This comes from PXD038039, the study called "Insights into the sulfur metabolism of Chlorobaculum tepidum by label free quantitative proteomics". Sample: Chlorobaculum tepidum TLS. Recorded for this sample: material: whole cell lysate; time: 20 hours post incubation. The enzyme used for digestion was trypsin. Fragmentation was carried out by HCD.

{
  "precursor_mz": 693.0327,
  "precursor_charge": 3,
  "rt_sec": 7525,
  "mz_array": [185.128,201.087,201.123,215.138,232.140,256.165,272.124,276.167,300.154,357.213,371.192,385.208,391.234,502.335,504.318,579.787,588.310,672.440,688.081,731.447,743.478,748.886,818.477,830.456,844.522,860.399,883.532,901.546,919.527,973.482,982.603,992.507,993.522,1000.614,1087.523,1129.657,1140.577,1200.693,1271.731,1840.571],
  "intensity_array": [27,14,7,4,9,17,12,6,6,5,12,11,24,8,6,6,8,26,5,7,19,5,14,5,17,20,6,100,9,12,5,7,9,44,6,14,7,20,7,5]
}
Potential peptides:
* KTITGEDDLNATSVQLPFK, 90%
Modifications: none
Mass error: +1.1 ppm
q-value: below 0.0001
Protein's organism: Chlorobaculum tepidum
Precursor neutral mass: 2076.076 Da
Residues whose order the peaks leave open: K1-D8, V14-Q15, P17-K19
Labelled peaks: 391.234 (y3), 860.399 (b8), 818.477 (y7), 973.482 (b9), 919.527 (y8), 731.447 (y6), 504.318 (y4), 1087.523 (b10), 579.787 (b11^2+)
Likely interfering peptide: IAAEVGTAGILLTR, 2+, precursor 692.91. Ions: 185.128 (b2), 256.165 (b3), 276.167 (y2), 385.208 (b4), 502.335 (y4), 672.440 (y6), 743.478 (y7), 844.522 (y8), 901.546 (y9), 1000.614 (y10), 1129.657 (y11), 1200.693 (y12), 1271.731 (y13)